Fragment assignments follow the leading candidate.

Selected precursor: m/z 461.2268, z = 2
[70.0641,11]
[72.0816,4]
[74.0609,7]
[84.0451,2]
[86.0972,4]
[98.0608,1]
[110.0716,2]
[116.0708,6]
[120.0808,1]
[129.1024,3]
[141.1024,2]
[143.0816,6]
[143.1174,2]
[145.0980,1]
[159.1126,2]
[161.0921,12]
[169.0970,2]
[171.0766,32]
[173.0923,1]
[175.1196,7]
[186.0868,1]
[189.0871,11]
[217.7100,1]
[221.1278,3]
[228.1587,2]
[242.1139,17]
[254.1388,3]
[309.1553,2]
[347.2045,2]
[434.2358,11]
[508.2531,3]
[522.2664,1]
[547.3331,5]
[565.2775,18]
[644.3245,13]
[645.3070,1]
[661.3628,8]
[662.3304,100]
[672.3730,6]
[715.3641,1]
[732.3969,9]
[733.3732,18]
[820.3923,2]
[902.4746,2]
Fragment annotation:
| m/z | ion |
|---|---|
| 662.3304 | y6 |
| 171.0766 | b2-H2O |
| 733.3732 | y7 |
| 565.2775 | y5 |
| 242.1139 | b3-H2O |
| 644.3245 | y6-H2O |
| 161.0921 | a2 |
| 189.0871 | b2 |
| 70.0641 | imm(P) |
| 74.0609 | a1 |
| 175.1196 | y1 |
| 508.2531 | y4 |
| 169.0970 | int. AP |
| 820.3923 | y8 |
| 141.1024 | int. AP-CO |
| 645.3070 | y6-NH3 |
| 715.3641 | y7-H2O |
Sequence: TSAPGTMTR
Match confidence: 99%
PTMs: none
Chemical formula: C36H64N12O14S
Mass error: +0.5 ppm
Cleavages seen: 6 of 8
Source protein: UPF0606 protein KIAA1549L (KIAA1549L, Q6ZVL6)
Residues: 1592-1600

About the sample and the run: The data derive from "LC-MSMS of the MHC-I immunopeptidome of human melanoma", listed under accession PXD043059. The sample was sourced from Homo sapiens. Sample details: extract: MHC class I immunoprecipitated peptides. Digestion: none; peptides measured without protease treatment. The measurements were made on orbitrap.